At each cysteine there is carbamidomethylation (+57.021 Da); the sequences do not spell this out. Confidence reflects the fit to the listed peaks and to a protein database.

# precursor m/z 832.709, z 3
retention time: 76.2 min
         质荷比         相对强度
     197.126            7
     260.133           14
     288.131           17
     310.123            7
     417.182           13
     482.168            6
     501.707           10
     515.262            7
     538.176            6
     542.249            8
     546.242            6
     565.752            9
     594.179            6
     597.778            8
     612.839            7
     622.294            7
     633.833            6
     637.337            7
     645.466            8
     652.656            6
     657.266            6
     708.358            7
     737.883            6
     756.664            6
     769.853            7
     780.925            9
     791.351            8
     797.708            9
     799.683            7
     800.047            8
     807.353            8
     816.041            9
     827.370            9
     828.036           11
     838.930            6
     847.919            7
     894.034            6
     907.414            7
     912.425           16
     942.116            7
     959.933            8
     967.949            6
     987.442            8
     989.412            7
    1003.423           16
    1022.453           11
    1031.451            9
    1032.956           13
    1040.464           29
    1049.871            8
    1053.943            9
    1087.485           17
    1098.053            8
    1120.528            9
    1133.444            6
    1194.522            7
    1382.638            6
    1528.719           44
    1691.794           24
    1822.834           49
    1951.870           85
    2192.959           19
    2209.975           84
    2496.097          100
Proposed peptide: TWEQEMYHGLTQSPGNDFIDK
Probability: 0.90
PTMs: none; Molecular formula: C110H158N28O37S; Share of listed intensity explained: 45%; Cleavages seen: 7 of 20; Protein: ferroxidase (cp, A0A8K9UMW0); Residues: 804-824; Precursor neutral mass: 2495.105 Da
Ion assignments:
- 260.13: a_2
- 288.13: b_2
- 417.18: b_3
- 791.35: y_7-NH3
- 967.95: y_17-NH3++
- 1031.45: y_18-H2O++
- 1040.46: y_18++
- 1120.53: y_10
- 1528.72: y_14
- 1691.79: y_15
- 1822.83: y_16
- 1951.87: y_17
- 2496.10: prec

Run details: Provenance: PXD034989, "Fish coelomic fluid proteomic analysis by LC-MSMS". Proteins were digested with trypsin. Spectra were acquired on timsTOF Pro.